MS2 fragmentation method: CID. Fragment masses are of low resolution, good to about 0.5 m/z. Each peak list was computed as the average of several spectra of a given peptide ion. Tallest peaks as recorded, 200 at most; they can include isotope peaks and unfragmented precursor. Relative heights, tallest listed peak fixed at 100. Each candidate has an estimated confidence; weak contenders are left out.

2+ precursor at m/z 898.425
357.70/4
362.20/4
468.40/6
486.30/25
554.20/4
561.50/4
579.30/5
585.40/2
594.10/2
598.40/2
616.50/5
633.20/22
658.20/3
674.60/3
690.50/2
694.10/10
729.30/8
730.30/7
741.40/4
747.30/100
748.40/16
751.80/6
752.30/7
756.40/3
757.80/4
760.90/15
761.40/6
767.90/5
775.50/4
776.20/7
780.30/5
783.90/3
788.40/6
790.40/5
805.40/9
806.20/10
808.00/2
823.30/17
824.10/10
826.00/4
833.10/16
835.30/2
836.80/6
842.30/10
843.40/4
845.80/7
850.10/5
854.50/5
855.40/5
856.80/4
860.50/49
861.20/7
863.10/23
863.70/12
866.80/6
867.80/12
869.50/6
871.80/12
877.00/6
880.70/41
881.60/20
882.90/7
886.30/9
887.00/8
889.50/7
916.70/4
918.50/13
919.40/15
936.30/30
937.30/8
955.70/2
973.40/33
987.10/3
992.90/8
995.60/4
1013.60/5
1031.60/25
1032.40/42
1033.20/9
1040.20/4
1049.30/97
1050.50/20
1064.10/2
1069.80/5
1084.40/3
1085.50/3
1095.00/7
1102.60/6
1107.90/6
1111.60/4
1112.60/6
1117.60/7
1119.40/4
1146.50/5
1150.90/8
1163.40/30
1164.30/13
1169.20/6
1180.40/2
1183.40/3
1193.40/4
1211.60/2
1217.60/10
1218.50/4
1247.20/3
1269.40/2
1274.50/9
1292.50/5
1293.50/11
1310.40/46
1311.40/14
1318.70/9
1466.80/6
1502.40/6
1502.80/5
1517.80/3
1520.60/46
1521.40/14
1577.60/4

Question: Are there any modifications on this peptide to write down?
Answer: Yes, it has oxidation on M11.

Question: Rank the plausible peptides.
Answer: ENSFTDELINM(ox)PIGSL
Confidence in the match: high, 99%

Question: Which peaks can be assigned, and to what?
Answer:
486.30 y5
579.30 b5
633.20 y6
694.10 b6
729.30 y7-H2O
747.30 y7
748.40 y7 isotope
805.40 b7-H2O
806.20 b7-NH3
823.30 b7
842.30 y8-H2O
860.50 y8
919.40 b8-NH3
936.30 b8
937.30 b8 isotope
973.40 y9
1032.40 b9-NH3
1049.30 b9
1050.50 b9 isotope
1084.40 y10-H2O
1102.60 y10
1146.50 b10-NH3
1163.40 b10
1164.30 b10 isotope
1217.60 y11
1218.50 y11 isotope
1292.50 b11-H2O
1293.50 b11-NH3
1310.40 b11
1311.40 b11 isotope
1318.70 y12
1520.60 b13
1521.40 b13 isotope
1577.60 b14

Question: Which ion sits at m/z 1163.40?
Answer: At m/z 1163.40 the ion is b10, which denotes the first 10 residues (ENSFTDELIN), charge 1+.